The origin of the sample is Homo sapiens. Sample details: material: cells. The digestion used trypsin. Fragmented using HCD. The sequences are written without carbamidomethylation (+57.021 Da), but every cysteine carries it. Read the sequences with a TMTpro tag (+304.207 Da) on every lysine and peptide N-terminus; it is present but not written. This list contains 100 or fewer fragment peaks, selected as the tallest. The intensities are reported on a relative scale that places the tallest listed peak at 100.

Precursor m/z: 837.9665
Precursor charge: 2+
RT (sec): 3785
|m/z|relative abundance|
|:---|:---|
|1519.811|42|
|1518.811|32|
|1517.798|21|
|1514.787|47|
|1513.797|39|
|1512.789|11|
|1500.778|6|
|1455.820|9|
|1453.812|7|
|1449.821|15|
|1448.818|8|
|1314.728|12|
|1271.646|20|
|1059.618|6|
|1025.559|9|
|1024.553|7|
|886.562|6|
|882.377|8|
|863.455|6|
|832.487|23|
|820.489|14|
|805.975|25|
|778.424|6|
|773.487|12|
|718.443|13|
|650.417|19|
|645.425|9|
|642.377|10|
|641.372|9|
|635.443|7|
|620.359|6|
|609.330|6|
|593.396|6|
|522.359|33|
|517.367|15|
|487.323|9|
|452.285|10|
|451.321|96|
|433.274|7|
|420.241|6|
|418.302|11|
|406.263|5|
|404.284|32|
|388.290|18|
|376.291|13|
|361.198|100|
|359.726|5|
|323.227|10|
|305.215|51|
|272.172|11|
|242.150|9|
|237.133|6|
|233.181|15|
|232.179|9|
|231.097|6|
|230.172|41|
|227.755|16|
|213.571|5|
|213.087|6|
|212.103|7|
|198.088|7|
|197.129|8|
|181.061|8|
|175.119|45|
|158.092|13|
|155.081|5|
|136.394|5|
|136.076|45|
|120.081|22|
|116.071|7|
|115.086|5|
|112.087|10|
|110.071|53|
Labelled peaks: [(175.12, "y(1)"), (361.20, "y(2)"), (1271.65, "y(10)"), (404.28, "b(1)"), (517.37, "b(2)"), (645.43, "b(3)"), (773.49, "b(4)"), (886.56, "b(5)"), (1314.73, "b(9)"), (158.09, "y(1)-NH3"), (376.29, "a(1)"), (112.09, "imm(R-NH3)"), (305.22, "tag ion")]
Proposed sequence: VLQQLQQGDWR (0.99)
Formula: C68[13C]7H120N20[15N]2O21
Mass error: +0.6 ppm
Explained intensity: 27%
Backbone bonds with an ion: 7 of 10
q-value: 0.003
Source protein: BMP-2-inducible protein kinase (BMP2K, Q9NSY1)
Protein's organism: Homo sapiens
Precursor neutral mass: 1673.918 Da
Order not shown by the fragments: Q6-D9